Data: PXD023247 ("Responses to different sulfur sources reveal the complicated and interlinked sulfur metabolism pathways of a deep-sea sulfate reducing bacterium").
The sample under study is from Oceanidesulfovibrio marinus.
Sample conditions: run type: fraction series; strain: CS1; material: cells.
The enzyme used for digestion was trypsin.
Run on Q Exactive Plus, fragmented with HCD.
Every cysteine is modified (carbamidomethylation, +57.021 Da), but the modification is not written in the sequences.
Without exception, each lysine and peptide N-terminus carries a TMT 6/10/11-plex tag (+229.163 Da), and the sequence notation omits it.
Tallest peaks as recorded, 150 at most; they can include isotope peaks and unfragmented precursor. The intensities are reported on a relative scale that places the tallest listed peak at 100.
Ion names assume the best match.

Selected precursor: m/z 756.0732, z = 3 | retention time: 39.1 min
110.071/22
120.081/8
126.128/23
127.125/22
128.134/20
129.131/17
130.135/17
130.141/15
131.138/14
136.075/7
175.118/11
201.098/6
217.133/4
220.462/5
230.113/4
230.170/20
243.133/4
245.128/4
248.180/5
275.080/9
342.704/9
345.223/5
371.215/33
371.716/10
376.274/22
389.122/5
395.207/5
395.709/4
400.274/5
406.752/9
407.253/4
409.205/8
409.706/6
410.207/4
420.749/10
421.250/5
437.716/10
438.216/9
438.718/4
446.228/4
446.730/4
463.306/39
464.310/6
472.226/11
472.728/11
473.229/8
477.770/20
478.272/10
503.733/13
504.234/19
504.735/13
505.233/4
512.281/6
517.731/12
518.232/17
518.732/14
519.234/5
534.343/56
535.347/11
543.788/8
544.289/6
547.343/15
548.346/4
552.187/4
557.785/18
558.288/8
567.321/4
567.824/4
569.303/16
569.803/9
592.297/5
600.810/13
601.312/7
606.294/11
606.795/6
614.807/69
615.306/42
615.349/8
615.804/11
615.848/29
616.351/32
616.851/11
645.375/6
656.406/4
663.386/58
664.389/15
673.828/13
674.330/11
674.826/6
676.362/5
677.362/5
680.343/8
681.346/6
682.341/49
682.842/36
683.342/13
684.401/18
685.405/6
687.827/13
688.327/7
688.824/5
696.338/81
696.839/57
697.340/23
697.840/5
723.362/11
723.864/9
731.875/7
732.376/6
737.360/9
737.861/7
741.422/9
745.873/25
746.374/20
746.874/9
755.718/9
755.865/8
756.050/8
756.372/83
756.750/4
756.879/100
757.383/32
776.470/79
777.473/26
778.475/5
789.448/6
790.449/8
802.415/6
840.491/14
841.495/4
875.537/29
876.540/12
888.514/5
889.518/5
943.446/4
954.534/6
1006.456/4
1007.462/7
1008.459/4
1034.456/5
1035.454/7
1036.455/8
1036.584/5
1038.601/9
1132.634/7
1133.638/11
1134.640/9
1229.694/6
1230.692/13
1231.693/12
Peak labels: 110.071 (imm(H)), 120.081 (imm(F)), 126.128 (reporter), 127.125 (reporter), 128.134 (reporter), 129.131 (reporter), 130.135 (reporter), 130.141 (reporter), 131.138 (reporter), 136.075 (imm(Y)), 230.170 (intact tag), 243.133 (internal LE), 275.080 (internal NC), 342.704 (b4++), 371.215 (b5++), 371.716 (b5++ iso1), 376.274 (y1+), 389.122 (internal NCN), 400.274 (b2+), 420.749 (b6++), 421.250 (b6++ iso1), 463.306 (y2+), 464.310 (y2+ iso1), 477.770 (b7++), 478.272 (b7++ iso1), 534.343 (y3+), 535.347 (y3+ iso1), 547.343 (b3+), 548.346 (b3+ iso1), 552.187 (internal NCNY), 557.785 (b8++), 558.288 (b8++ iso1), 567.824 (y8-H2O++), 606.294 (b9-NH3++), 606.795 (b9-NH3++ iso1), 614.807 (b9++), 615.306 (b9++ iso1), 615.804 (b9++ iso2), 645.375 (y4-H2O+), 656.406 (a4+), 663.386 (y4+), 664.389 (y4+ iso1), 684.401 (b4+), 685.405 (b4+ iso1), 687.827 (b10-NH3++), 688.327 (b10-NH3++ iso1), 688.824 (b10-NH3++ iso2), 696.338 (b10++), 696.839 (b10++ iso1), 697.340 (b10++ iso2), 697.840 (b10++ iso3), 737.360 (b11-NH3++), 737.861 (b11-NH3++ iso1), 741.422 (b5+), 745.873 (b11++), 746.374 (b11++ iso1), 746.874 (b11++ iso2), 776.470 (y5+), 777.473 (y5+ iso1), 778.475 (y5+ iso2), 802.415 (b12++), 840.491 (b6+), 841.495 (b6+ iso1), 875.537 (y6+), 876.540 (y6+ iso1), 954.534 (b7+), 1038.601 (y7+)
First choice: GLFHGVNCNYVLEASK
Conf.: 99%
Modified residues: only the fixed ones; Mass error: -0.2 ppm; Explained intensity: 56%; Bonds covered: 14 of 15; Protein: Pyridine nucleotide-disulfide oxidoreductase (E8L03_03750, A0ABX6NCM5); Protein positions: 460-475; Organism: Oceanidesulfovibrio marinus; Measured neutral mass: 2265.198 Da
Likely interfering peptide: YEGTHGCPPFVLTTEGLR (3+), giving 175.118 (y1+), 345.223 (y3+), 676.362 (y6+), 680.343 (b4+), 789.448 (y7+), 888.514 (y8+), 1034.456 (b7+), 1132.634 (y10+)